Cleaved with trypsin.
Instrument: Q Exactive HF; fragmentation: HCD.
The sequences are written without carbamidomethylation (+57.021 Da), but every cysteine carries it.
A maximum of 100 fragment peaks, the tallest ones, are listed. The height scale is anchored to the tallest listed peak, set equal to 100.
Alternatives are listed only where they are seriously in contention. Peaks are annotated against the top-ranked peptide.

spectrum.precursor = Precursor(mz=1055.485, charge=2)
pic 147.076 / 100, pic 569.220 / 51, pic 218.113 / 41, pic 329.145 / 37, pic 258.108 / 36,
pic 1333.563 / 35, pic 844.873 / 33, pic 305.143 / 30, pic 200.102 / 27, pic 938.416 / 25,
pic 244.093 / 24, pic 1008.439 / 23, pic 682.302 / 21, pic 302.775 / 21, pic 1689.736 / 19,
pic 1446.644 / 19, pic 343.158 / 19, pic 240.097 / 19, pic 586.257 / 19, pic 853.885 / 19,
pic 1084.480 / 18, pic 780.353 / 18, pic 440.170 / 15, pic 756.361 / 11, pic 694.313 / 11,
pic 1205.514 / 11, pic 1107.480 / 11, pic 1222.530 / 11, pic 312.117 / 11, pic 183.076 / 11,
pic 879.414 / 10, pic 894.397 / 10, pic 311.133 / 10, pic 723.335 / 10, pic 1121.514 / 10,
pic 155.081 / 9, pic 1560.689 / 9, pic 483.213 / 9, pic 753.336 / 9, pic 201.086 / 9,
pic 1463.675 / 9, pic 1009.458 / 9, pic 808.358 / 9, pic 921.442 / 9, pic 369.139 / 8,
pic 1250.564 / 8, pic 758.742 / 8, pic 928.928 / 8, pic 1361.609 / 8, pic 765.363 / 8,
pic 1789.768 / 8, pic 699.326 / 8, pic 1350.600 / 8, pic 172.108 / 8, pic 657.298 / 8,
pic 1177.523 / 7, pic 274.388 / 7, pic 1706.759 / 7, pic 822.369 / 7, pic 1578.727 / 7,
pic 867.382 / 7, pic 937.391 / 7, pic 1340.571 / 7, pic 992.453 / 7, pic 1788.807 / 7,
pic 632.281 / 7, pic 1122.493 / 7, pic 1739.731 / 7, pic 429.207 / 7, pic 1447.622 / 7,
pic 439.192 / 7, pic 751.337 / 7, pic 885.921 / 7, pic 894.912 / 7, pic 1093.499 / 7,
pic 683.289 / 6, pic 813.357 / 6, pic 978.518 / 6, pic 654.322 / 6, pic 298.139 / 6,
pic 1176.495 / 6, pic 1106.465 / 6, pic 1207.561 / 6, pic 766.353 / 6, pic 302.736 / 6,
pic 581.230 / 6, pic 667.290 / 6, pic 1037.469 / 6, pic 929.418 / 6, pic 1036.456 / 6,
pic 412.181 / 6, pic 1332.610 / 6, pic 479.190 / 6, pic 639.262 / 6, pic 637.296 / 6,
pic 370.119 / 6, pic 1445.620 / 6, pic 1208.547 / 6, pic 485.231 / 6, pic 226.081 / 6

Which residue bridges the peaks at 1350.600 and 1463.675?
Gap of 113.075 observed, consistent with residue mass 113.084 for leucine or isoleucine (L/I).

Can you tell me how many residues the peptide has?
The peptide is 19 residues long.

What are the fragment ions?
| m/z | ion |
|---|---|
| 147.076 | y(1) |
| 172.108 | a(2) |
| 183.076 | b(2)-NH3 |
| 200.102 | b(2) |
| 201.086 | y(2)-NH3 |
| 218.113 | y(2) |
| 226.081 | internal NE-H2O |
| 240.097 | internal EQ-H2O |
| 244.093 | internal NE |
| 258.108 | internal EQ |
| 305.143 | y(3) |
| 311.133 | b(3)-H2O |
| 312.117 | b(3)-NH3 |
| 329.145 | b(3) |
| 343.158 | internal NEV |
| 439.192 | b(4)-H2O |
| 485.231 | internal EQLN |
| 569.220 | b(5)-NH3 |
| 667.290 | b(12)-NH3++ |
| 682.302 | b(6)-NH3 |
| 699.326 | b(6) |
| 723.335 | b(13)-H2O++ |
| 753.336 | b(7)-NH3 |
| 780.353 | b(14)-H2O++ |
| 844.873 | b(15)-H2O++ |
| 853.885 | b(15)++ |
| 867.382 | b(8)-H2O |
| 894.912 | b(16)-NH3++ |
| 938.416 | b(9)-H2O |
| 1093.499 | b(10) |
| 1205.514 | b(11)-NH3 |
| 1207.561 | y(11)-H2O |
| 1208.547 | y(11)-NH3 |
| 1222.530 | b(11) |
| 1333.563 | b(12)-NH3 |
| 1350.600 | b(12) |
| 1446.644 | b(13)-NH3 |
| 1463.675 | b(13) |
| 1560.689 | b(14)-NH3 |
| 1689.736 | b(15)-NH3 |
| 1706.759 | b(15) |
| 1788.807 | b(16)-NH3 |

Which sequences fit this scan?
QAEQELADAHEQLNEVSAQ
Posterior probability: 0.99

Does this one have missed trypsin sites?
No missed cleavages.

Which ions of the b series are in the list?
b2, b3, b6, b10, b11, b12, b13 and b15.

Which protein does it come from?
Myosin heavy chain, muscle (Mhc, P05661), residues 1700 to 1718 (not unique: other genes encoding it, 1).